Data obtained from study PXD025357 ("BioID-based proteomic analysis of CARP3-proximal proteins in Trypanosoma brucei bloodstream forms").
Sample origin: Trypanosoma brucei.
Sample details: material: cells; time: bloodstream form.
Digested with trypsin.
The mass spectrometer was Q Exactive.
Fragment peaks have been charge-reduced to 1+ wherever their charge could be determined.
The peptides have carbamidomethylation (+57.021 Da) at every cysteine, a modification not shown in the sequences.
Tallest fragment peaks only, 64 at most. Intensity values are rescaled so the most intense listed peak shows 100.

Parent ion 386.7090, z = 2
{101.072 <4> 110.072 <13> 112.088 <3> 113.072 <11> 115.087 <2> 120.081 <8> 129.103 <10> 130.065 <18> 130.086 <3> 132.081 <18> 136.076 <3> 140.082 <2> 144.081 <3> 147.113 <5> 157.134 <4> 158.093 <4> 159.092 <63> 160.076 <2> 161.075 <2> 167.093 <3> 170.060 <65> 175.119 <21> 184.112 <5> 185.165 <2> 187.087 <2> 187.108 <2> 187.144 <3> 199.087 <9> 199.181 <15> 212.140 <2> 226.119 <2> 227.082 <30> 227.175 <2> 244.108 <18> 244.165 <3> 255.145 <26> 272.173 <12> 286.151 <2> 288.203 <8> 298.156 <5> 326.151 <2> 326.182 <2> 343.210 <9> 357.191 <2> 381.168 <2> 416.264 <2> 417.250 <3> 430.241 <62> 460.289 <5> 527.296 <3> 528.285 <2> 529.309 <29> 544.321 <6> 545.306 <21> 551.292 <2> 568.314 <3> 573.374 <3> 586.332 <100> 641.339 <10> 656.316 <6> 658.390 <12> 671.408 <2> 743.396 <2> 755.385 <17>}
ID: WGVSAPR, very strong, 99%
Formula: C35H53N11O9
Monoisotopic mass: 771.4028 Da
Error: +0.9 ppm
Matched intensity: 49%
Bond coverage: 6 of 6
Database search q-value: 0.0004
Peak identities:
imm R-NH3: 112.088
y1-NH3: 158.093
imm W: 159.092
y1: 175.119
int(VS): 187.108
b2: 244.108
y2-NH3: 255.145
y2: 272.173
y3-NH3: 326.182
y3: 343.210
y4: 430.241
y5: 529.309
y6: 586.332